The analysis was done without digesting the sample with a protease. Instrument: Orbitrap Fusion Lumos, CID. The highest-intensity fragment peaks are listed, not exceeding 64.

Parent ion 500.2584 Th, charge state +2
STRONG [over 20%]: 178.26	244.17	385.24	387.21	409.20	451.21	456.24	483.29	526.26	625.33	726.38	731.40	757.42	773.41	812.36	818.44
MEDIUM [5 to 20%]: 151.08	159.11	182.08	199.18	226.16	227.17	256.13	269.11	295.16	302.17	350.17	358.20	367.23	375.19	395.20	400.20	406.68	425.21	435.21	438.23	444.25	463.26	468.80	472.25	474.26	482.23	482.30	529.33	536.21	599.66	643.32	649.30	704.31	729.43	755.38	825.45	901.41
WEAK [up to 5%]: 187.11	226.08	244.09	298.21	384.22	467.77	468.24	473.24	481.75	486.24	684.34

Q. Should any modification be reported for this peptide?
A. No modification to report.

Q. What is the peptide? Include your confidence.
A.
1. SSVTVTRSY (very strong, 99%)

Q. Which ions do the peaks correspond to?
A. 182.08: y1; 256.13: b3-H2O; 269.11: y2; 302.17: TVT internal; 375.19: b4; 425.21: y3; 456.24: b5-H2O; 474.26: b5; 526.26: y4; 625.33: y5; 726.38: y6; 731.40: b7; 818.44: b8; 825.45: y7